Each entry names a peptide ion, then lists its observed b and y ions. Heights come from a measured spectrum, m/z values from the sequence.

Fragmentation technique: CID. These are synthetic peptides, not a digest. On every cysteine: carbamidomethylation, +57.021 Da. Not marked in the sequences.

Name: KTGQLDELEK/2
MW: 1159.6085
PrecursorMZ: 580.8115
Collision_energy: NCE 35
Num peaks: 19
230.150 5 b2
276.155 6 y2
287.171 5 b3
389.239 14 y3
415.230 2 b4
466.240 2 y8(2+)
507.759 6 b9(2+)
516.764 15 y9(2+)
518.282 36 y4
528.314 6 b5
633.309 15 y5
643.341 33 b6
746.393 15 y6
772.384 17 b7
874.452 5 y7
885.468 18 b8
931.473 53 y8
1014.510 52 b9
1032.521 100 y9

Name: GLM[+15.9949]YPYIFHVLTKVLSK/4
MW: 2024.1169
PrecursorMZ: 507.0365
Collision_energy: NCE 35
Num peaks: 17
171.113 5 b2
318.148 5 b3
391.245 2 y10(3+)
428.939 1 y11(3+)
481.212 1 b4
515.645 13 y13(3+)
569.773 55 b9(2+)
578.264 1 b5
586.364 10 y10(2+)
598.000 18 b15(3+)
619.307 100 b10(2+)
642.906 6 y11(2+)
724.437 4 y12(2+)
741.328 2 b6
772.964 35 y13(2+)
788.524 1 y7
854.412 1 b7

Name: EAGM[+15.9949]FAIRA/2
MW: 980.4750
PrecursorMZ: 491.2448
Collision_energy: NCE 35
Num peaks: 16
201.087 4 b2
246.156 100 y2
359.240 43 y3
362.694 3 y6(2+)
391.205 11 y7(2+)
405.144 4 b4
426.723 6 y8(2+)
430.277 42 y4
446.721 52 b8(2+)
552.212 2 b5
577.346 41 y5
623.249 3 b6
724.381 1 y6
736.333 9 b7
781.403 11 y7
852.440 1 y8

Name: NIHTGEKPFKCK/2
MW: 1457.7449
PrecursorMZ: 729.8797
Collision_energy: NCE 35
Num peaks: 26
228.134 3 b2
307.143 29 y2
365.193 21 b3
390.704 3 b7(2+)
435.238 8 y3
466.241 21 b4
468.752 3 y7(2+)
512.764 3 b9(2+)
523.262 5 b5
547.787 11 y9(2+)
576.812 21 b10(2+)
582.307 8 y4
616.316 100 y10(2+)
652.305 34 b6
656.827 34 b11(2+)
672.858 32 y11(2+)
679.360 74 y5
780.400 34 b7
807.455 39 y6
936.497 8 y7
993.519 63 y8
1024.521 13 b9
1094.566 58 y9
1152.616 34 b10
1231.625 18 y10
1312.647 5 b11

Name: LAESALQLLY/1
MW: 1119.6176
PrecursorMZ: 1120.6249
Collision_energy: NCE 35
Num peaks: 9
472.240 2 b5
536.308 3 y4
585.324 6 b6
649.392 1 y5
713.383 15 b7
720.429 1 y6
826.467 56 b8
936.504 1 y8
939.551 100 b9

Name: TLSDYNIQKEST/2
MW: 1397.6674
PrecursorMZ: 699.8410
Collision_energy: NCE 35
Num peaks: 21
215.139 14 b2
302.171 11 b3
336.140 1 y3
410.214 2 y7(2+)
417.198 13 b4
464.235 2 y4
491.746 4 y8(2+)
532.275 5 b9(2+)
549.259 4 y9(2+)
580.261 27 b5
592.775 100 y10(2+)
596.796 4 b10(2+)
640.312 7 b11(2+)
649.317 12 y11(2+)
705.378 7 y6
819.421 59 y7
935.447 2 b8
982.484 31 y8
1063.542 2 b9
1097.511 31 y9
1184.543 100 y10

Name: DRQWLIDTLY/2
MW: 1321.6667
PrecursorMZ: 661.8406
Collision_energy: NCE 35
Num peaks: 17
272.135 2 b2
295.165 10 y2
396.213 2 y3
400.194 9 b3
511.240 33 y4
514.762 38 b8(2+)
571.304 100 b9(2+)
586.273 7 b4
604.327 2 y9(2+)
624.324 16 y5
699.357 14 b5
737.408 4 y6
812.441 66 b6
923.487 4 y7
927.468 6 b7
1028.516 16 b8
1141.600 10 b9

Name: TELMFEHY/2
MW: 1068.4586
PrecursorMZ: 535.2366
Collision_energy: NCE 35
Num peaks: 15
182.081 12 y1
231.098 49 b2
319.140 5 y2
344.182 23 b3
420.191 4 y6(2+)
444.700 11 b7(2+)
448.183 8 y3
475.222 10 b4
484.713 1 y7(2+)
595.251 37 y4
622.291 4 b5
726.292 45 y5
751.333 2 b6
839.376 100 y6
888.392 10 b7

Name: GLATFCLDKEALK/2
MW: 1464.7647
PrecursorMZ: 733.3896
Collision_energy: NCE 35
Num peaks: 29
242.150 5 b3
260.197 8 y2
331.234 16 y3
343.198 6 b4
460.277 11 y4
488.760 7 y8(2+)
490.266 4 b5
503.755 3 b9(2+)
562.294 21 y9(2+)
568.276 5 b10(2+)
588.372 58 y5
603.795 13 b11(2+)
612.818 78 y10(2+)
648.337 100 y11(2+)
650.297 4 b6
660.337 4 b12(2+)
703.398 29 y6
704.879 11 y12(2+)
763.381 3 b7
816.483 27 y7
878.408 26 b8
976.513 75 y8
1006.503 6 b9
1123.582 51 y9
1135.545 25 b10
1206.582 39 b11
1224.629 21 y10
1295.666 9 y11
1319.666 49 b12

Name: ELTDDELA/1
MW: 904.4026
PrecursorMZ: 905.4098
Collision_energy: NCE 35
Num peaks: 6
332.182 3 y3
459.209 2 b4
574.235 15 b5
663.283 10 y6
703.278 34 b6
816.362 100 b7

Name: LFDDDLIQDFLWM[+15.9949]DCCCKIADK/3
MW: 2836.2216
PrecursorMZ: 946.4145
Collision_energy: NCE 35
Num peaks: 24
376.187 1 b3
491.214 2 b4
585.241 2 y9(2+)
606.241 4 b5
658.759 3 y10(2+)
719.325 7 b6
751.798 6 y11(2+)
808.340 5 y12(2+)
832.409 8 b7
881.875 12 y13(2+)
894.417 3 y7
939.388 2 y14(2+)
1003.417 36 y15(2+)
1054.448 2 y8
1059.959 48 y16(2+)
1075.494 2 b9
1116.501 15 y17(2+)
1174.015 14 y18(2+)
1222.563 2 b10
1231.528 18 y19(2+)
1289.042 100 y20(2+)
1335.647 2 b11
1346.065 3 b21(2+)
1362.576 9 y21(2+)

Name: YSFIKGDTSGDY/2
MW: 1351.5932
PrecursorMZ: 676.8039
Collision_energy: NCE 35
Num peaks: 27
251.103 17 b2
297.108 13 y2
354.130 7 y3
398.171 17 b3
421.680 1 y8(2+)
441.162 13 y4
478.222 3 y9(2+)
500.243 2 b9(2+)
511.255 37 b4
528.753 2 b10(2+)
542.209 14 y5
551.756 30 y10(2+)
586.267 100 b11(2+)
595.272 5 y11(2+)
639.350 13 b5
657.236 2 y6
696.372 8 b6
714.258 33 y7
811.398 19 b7
842.353 55 y8
912.446 24 b8
955.437 35 y9
999.478 26 b9
1056.500 20 b10
1102.505 47 y10
1171.527 43 b11
1189.537 8 y11

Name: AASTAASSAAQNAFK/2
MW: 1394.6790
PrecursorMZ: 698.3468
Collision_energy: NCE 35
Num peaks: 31
230.114 1 b3
294.181 22 y2
331.161 5 b4
365.218 13 y3
402.198 17 b5
418.717 1 y8(2+)
462.233 7 y9(2+)
473.235 17 b6
479.261 50 y4
497.751 1 y10(2+)
533.270 4 y11(2+)
560.267 12 b7
583.794 6 y12(2+)
607.320 47 y5
627.310 16 y13(2+)
647.299 14 b8
662.828 8 y14(2+)
678.357 95 y6
718.337 16 b9
749.394 67 y7
789.374 20 b10
836.426 70 y8
917.432 31 b11
923.458 100 y9
994.495 87 y10
1031.475 11 b12
1065.532 17 y11
1102.512 29 b13
1166.580 4 y12
1249.581 21 b14
1253.612 1 y13

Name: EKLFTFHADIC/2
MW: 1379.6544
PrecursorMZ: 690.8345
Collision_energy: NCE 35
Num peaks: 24
258.145 15 b2
292.133 61 y2
371.229 30 b3
381.666 3 y6(2+)
407.159 9 y3
452.240 6 b7(2+)
478.197 21 y4
505.724 6 y8(2+)
518.297 27 b4
545.272 27 b9(2+)
562.266 21 y9(2+)
601.814 100 b10(2+)
615.255 91 y5
619.345 52 b5
626.313 64 y10(2+)
762.324 42 y6
766.413 30 b6
863.372 55 y7
903.472 36 b7
974.509 27 b8
1010.440 61 y8
1089.536 55 b9
1123.524 64 y9
1202.620 85 b10